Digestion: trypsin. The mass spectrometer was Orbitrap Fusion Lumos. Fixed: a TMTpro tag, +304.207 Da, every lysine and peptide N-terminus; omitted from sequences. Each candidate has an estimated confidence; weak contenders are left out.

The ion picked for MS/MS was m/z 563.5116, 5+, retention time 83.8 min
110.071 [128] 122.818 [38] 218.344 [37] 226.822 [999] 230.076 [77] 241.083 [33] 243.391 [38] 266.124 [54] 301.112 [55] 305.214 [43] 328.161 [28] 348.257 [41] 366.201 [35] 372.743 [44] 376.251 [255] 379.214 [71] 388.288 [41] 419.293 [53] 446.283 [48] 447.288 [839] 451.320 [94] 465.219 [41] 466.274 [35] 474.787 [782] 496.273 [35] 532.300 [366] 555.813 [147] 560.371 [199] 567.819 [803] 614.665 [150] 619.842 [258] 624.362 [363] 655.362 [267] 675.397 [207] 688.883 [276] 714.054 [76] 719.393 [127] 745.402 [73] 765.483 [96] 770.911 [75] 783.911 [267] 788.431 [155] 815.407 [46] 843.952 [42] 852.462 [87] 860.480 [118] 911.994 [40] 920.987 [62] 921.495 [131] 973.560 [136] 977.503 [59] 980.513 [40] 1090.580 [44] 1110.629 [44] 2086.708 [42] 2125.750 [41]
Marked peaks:
y(1)	451.320
y(3) 2+	372.743
y(5) 2+	474.787
y(6) 2+	532.300
y(7) 2+	567.819
y(8) 2+	624.362
y(9) 2+	688.883
y(11) 2+	788.431
y(12) 2+	852.462
y(13) 2+	920.987
b(1)	376.251
b(2)	447.288
b(3)	560.371
b(4)	675.397
b(6)	860.480
b(7)	973.560
b(8)	1110.629
b(8) 2+	555.813
b(9) 2+	619.842
b(10) 2+	655.362
b(11) 2+	719.393
b(12) 2+	783.911
y(5)-NH3 2+	466.274
y(12)-NH3 2+	843.952
a(1)	348.257
a(2)	419.293
internal DN	230.076
internal HQ	266.124
internal DNA	301.112
internal QAQ	328.161
internal HQAQ	465.219
imm(H)	110.071
whole tag	305.214
y(13) 2+ iso1	921.495
Proposed peptide: AAIDNAIHQAQELAN[Deamidated]GFHRK (almost certain, 99%)
Modifications: deamidation on N15
Elemental formula: C111[13C]14H199N33[15N]4O36
Monoisotopic mass: 2812.5230 Da
Error: -0.5 ppm
Bonds covered: 16 of 19
Neutral mass: 2812.522 Da